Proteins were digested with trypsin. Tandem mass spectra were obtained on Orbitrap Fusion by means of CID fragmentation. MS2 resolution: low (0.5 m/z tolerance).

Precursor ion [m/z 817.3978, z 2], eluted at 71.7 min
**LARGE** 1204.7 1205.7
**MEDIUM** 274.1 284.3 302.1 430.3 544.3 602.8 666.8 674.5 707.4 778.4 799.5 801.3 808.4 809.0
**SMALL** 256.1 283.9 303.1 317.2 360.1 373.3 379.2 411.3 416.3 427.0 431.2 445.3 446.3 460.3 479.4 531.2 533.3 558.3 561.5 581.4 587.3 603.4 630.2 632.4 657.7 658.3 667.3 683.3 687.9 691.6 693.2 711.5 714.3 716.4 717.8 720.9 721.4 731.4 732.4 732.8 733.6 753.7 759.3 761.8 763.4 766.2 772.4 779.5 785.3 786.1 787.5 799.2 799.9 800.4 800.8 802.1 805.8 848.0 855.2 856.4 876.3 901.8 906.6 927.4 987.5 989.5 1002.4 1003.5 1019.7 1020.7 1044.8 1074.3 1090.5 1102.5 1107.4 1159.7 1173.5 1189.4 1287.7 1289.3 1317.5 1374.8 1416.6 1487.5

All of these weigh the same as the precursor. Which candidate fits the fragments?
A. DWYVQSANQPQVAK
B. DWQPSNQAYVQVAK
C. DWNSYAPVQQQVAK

Option B, DWQPSNQAYVQVAK. b and y ions matched to peaks: 10 for A, 20 for B and 10 for C.

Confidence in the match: 0.99
Peak assignments: a2+ 274.1; b2-H2O+ 284.3; b2+ 302.1; y3+ 317.2; b3+ 430.3; b3+ 13C 431.2; y4+ 445.3; y5+ 544.3; y11++ 602.8; y12++ 666.8; y6+ 707.4; y7+ 778.4; y7+ 13C 779.5; precursor-H2O++ 808.4; b7+ 856.4; y8+ 906.6; b8+ 927.4; y9-NH3+ 1003.5; y9+ 1020.7; b9+ 1090.5; y11+ 1204.7; y11+ 13C 1205.7; b12+ 1416.6